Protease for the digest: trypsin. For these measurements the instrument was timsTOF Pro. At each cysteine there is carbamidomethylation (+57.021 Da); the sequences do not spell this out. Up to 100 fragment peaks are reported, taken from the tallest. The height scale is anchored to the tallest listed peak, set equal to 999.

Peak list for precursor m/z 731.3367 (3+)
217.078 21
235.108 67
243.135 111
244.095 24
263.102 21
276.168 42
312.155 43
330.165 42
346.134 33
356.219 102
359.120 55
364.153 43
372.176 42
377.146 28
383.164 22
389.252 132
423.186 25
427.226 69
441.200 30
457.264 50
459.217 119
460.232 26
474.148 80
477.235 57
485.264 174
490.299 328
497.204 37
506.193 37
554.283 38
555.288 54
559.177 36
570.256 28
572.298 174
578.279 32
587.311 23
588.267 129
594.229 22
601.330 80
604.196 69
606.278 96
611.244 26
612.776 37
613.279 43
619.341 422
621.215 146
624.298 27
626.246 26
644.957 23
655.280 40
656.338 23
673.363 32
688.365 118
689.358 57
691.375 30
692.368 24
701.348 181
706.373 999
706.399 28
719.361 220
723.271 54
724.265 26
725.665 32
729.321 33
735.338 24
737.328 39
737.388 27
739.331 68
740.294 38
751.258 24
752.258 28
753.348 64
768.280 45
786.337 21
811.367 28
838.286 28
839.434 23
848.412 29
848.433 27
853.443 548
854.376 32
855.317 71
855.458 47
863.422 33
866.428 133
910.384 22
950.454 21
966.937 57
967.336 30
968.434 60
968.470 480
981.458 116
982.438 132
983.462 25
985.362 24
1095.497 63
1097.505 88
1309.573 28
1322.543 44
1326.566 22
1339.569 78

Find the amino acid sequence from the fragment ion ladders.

Converting the precursor at m/z 731.3367 (3+) to neutral mass gives 2190.988 Da.

Take water plus a proton (19.018) as the start and read the y series from the C-terminus:
y2 276.168: +257.150 = possibly E + K, or R + T (order not shown)
y3 389.252: +113.084 = L/I
y4 490.299: +101.047 = T
y5 619.341: +129.042 = E
y6 706.373: +87.032 = S
y7 853.443: +147.070 = F
y8 968.470: +115.027 = D
y9 1097.505: +129.035 = E
y11 1326.566: +229.061 = possibly D + N (order not shown)
MH+ - last y ion: 865.43 = an open gap

b ladder (N-terminus first), start = proton (1.007):
b2 243.135: +242.128 = possibly E + L/I, or K + N (order not shown)
b3 356.219: +113.084 = L/I
b4 485.264: +129.045 = E
b5 572.298: +87.034 = S
b6 719.361: +147.063 = F
b7 866.428: +147.067 = F
b8 981.458: +115.030 = D
b9 1095.497: +114.039 = N
b11 1339.569: +244.072 = possibly D + E, or M(+15.99) + P (order not shown)

The steps fix <242.128>LESFFDNEDFSETL<257.150>, where a mass stands for residues that they leave open. L stands for leucine or isoleucine, which have the same mass.

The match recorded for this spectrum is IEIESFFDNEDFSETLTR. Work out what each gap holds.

- IE: calculated 242.127, observed 242.128
- TR: calculated 257.149, observed 257.150
The whole peptide comes to 2190.996 Da, against 2190.988 measured.

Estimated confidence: almost certain
Labelled peaks: 706.373 [y6] | 853.443 [y7] | 968.470 [y8] | 619.341 [y5] | 490.299 [y4] | 719.361 [b6] | 701.348 [b6-H2O] | 572.298 [b5] | 485.264 [b4] | 866.428 [b7] | 389.252 [y3] | 688.365 [y6-H2O] | 981.458 [b8] | 243.135 [b2] | 356.219 [b3] | 606.278 [y10++] | 1097.505 [y9] | 601.330 [y5-H2O] | 474.148 [DNED internal] | 1339.569 [b11] | 427.226 [y7++] | 235.108 [SF internal] | 1095.497 [b9] | 966.937 [y16-NH3++] | 477.235 [IESF internal] | 689.358 [y6-NH3] | 359.120 [DNE internal] | 457.264 [a4] | 1322.543 [b11-NH3] | 364.153 [ESF internal] | 312.155 [IES-H2O internal] | 276.168 [y2] | 372.176 [EIE internal] | 330.165 [IES internal] | 655.280 [y11-NH3++] | 737.328 [y12++] | 554.283 [b5-H2O] | 497.204 [SFFD internal] | 854.376 [y14++] | 725.665 [precursor-NH3+++] | 848.412 [b7-H2O] | 1309.573 [y11-NH3] | 377.146 [FDN internal] | 244.095 [NE internal] | 1326.566 [y11] | 910.384 [y15-NH3++] | 263.102 [FD internal] | 950.454 [y8-H2O]